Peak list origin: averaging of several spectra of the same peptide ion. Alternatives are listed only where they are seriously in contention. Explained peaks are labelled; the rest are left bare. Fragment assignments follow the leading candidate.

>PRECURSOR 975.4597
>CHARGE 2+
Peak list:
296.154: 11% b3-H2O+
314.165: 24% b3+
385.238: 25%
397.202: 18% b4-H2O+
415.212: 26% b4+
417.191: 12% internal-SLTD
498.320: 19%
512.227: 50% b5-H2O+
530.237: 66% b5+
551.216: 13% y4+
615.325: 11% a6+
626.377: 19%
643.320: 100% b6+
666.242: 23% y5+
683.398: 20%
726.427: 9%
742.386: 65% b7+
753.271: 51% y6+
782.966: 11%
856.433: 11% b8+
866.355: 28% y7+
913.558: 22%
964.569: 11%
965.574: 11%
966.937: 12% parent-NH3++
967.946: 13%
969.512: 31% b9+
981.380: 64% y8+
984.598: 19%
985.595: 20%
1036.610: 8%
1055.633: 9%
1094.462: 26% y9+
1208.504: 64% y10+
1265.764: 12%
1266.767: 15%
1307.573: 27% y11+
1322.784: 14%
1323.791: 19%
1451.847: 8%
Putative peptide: [+42.0106]-ASLTDLVNLDLSDC[+57.0215]TDR (high, 99%)
Mods: acetylation on the N-terminus and carbamidomethylation on C14
Stretches of unproven order: A1-L3, C14-R17

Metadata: Species of origin: Zea mays. Which fragmentation method? CID.